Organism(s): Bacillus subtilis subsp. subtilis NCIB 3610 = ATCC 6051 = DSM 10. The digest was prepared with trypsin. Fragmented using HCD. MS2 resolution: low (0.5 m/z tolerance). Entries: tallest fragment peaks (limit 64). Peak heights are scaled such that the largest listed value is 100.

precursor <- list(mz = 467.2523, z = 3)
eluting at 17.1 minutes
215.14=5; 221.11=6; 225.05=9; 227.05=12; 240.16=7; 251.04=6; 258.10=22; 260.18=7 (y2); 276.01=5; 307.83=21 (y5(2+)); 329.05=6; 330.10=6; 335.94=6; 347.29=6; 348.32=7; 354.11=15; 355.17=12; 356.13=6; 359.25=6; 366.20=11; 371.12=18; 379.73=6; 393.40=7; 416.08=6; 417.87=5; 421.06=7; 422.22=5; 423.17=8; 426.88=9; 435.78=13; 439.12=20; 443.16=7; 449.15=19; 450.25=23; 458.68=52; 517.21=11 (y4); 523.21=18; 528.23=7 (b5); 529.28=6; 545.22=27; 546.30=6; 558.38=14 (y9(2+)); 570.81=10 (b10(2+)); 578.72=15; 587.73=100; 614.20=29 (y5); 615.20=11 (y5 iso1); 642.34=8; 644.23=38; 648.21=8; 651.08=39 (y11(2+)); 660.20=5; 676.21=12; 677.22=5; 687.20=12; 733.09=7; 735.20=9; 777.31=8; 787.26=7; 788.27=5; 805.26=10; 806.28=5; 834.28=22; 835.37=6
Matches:
#1 VGKKDEEPEQIK, 0.99
PTMs: none | Molecular formula: C60H102N16O22 | Intensity explained: 18% | Bonds covered: 6 of 11 | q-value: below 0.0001 | Protein match: NADH dehydrogenase-like protein YumB (yumB, O05267) | Organism: Bacillus subtilis | Precursor neutral mass: 1398.735 Da | Residues whose order the peaks leave open: G2-K3, K4-D5, E9-Q10, I11-K12